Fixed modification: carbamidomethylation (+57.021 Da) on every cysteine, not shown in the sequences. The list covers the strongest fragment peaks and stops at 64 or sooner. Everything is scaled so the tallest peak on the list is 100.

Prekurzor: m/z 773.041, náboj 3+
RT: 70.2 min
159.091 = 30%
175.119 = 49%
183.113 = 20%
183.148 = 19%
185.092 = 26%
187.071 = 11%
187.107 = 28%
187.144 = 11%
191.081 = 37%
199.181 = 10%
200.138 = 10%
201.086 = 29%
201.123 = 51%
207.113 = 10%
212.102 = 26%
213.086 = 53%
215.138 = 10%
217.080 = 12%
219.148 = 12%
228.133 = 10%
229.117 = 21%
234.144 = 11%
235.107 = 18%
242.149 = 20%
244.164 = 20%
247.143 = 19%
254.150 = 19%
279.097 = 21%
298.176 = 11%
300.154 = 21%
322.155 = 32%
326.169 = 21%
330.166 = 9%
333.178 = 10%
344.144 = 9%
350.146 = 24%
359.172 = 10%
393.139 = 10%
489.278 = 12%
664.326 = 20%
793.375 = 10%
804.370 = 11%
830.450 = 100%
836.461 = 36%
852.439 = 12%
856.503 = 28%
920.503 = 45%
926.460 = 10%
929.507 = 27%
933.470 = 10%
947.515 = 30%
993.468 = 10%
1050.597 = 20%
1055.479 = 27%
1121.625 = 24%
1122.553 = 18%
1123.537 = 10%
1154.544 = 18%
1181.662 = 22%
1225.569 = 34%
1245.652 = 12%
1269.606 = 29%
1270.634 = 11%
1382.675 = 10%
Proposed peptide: DIKESLCFVAVDFEEEMKK
Chance of being right: 90%
Molecular formula: C102H161N23O34S2; Share of listed intensity explained: 14%; Cleavages seen: 7 of 18; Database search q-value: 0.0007; Measured neutral mass: 2316.101 Da
What each peak is: {"y5": 664.33, "y6": 793.38, "y8": 1055.48, "y9": 1154.54, "y10": 1225.57, "b2": 229.12, "b8": 993.47, "a2": 201.12}

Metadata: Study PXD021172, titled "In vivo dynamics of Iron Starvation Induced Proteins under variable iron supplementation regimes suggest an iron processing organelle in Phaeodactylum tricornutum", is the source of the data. The analysed material came from Phaeodactylum tricornutum. Conditions of this sample: material: cells. Digestion of the proteins employed trypsin. Tandem mass spectra were obtained on Q Exactive Plus.